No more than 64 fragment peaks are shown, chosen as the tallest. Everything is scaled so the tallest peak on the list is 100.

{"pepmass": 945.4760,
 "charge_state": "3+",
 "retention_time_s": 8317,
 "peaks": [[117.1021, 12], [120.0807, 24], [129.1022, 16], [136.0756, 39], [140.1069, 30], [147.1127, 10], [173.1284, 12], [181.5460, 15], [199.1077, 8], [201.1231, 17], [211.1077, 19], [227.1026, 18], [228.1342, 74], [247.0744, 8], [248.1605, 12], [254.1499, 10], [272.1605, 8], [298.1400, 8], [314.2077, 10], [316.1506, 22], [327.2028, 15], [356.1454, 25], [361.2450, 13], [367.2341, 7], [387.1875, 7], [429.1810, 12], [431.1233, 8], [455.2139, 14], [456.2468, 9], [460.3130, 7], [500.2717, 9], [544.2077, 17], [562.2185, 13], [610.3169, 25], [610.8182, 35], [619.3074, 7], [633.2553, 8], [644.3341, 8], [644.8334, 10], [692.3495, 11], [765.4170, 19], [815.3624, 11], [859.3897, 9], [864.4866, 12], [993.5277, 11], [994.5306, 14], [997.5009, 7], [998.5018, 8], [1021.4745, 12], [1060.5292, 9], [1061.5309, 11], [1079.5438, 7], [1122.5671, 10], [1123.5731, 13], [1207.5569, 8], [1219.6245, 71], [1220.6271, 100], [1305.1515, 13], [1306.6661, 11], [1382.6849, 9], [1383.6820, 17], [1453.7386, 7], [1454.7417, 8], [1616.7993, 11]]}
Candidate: VQVEYK(prop)GETKSFYPEEVSSMVLTK
Est. probability: 50%
Also possible: VQVEYKGETK(prop)SFYPEEVSSMVLTK [35%]
Source protein: Heat shock cognate 71 kDa protein (HSPA8, P11142); Protein's organism: Homo sapiens; Precursor neutral mass: 2833.406 Da
Labelled peaks for the first candidate: 147.1127 y1, 248.1605 y2, 361.2450 y3, 460.3130 y4, 765.4170 y7, 864.4866 y8, 993.5277 y9, 1122.5671 y10, 1219.6245 y11, 610.3169 y11++, 1382.6849 y12, 1616.7993 y14, 228.1342 b2, 327.2028 b3, 456.2468 b4, 619.3074 b5, 129.1022 y1-H2O, 211.1077 b2-NH3, 644.3341 b11-H2O++, 298.1400 int(EVS-H2O), 314.2077 int(VLT), 316.1506 int(EVS), 356.1454 int(PEE), 455.2139 int(PEEV), 120.0807 Imm-F, 136.0756 Imm-Y, 610.8182 y11++ isotope, 644.8334 b11-H2O++ isotope, 994.5306 y9 isotope, 1123.5731 y10 isotope, 1220.6271 y11 isotope

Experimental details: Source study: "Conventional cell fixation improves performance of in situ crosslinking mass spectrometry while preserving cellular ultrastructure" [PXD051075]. Species listed for the study: Escherichia coli and Homo sapiens. The sample: strain: A549; material: cells; treatment: 4% formaldehyde fixation; dose: 1 mM labeling reagent; time: 30 min labeling; medium: Ham's F-12K with 10% FBS. The protease used was trypsin. Instrument: Orbitrap Eclipse (fragmentation by HCD).